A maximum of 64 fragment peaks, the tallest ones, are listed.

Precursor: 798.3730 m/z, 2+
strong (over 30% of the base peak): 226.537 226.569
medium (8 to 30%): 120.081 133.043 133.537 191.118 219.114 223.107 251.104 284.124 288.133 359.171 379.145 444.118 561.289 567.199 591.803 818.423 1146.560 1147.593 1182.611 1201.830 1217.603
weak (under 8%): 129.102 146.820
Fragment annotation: 561.29 y5+, 818.42 y8+ +ASV, 1146.56 y12+, 1217.60 y13+ +A, 219.11 b2+ +AF, 379.15 b3+ +C(+57.02), 129.10 y1-H2O+, 191.12 a2+, 120.08 imm. F, 133.04 imm. C(cam)
Sequence: AFC(+57.02)AGGDVASVVEDAK
Certainty: 0.90
Modifications: carbamidomethylation on C3 | Chemical formula: C67H106N18O25S | Precursor error: +1.1 ppm | Backbone bonds with an ion: 5 of 15 | Precursor neutral mass: 1594.731 Da

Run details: In terms of species, the sample is from Fomitopsis pinicola. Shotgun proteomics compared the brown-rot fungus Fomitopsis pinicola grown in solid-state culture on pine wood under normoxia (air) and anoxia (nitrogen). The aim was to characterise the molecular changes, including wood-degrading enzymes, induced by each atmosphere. Proteins were cut into peptides with trypsin. Spectrometer: Orbitrap Exploris 480.